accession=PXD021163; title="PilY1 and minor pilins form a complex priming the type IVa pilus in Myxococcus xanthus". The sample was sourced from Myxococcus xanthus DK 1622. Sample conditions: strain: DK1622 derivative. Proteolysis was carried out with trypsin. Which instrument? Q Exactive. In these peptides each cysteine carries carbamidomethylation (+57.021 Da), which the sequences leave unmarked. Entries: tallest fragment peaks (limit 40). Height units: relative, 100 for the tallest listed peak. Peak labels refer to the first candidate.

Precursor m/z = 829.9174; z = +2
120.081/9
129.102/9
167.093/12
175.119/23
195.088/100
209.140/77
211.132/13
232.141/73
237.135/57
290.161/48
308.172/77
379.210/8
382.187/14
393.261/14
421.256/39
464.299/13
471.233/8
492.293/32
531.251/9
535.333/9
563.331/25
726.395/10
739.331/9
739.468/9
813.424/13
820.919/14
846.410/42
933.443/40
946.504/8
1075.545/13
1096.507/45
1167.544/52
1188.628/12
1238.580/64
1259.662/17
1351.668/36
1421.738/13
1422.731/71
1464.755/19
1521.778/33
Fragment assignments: 175.119 y1 +R | 232.141 y2 +G | 531.251 y5 +SPD | 846.410 y8 +PAF | 933.443 y9 +S | 1096.507 y10 +Y | 1167.544 y11 +A | 1238.580 y12 +A | 1351.668 y13 +L | 1464.755 y14 +L | 1521.778 y15 +G | 195.088 b2 +HG | 308.172 b3 +L | 421.256 b4 +L | 492.293 b5 +A | 563.331 b6 +A | 726.395 b7 +Y | 813.424 b8 +S | 290.161 b3-H2O | 167.093 a2 | 393.261 a4 | 464.299 a5 | 535.333 a6 | 820.919 p-H2O 2+ | 120.081 imm. F
Likeliest peptide: HGLLAAYSPAFSPDGR
Confidence in the match: 99%
Lower-ranked matches: none found
PTMs: none | Molecular formula: C75H111N21O22 | Precursor error: -0.6 ppm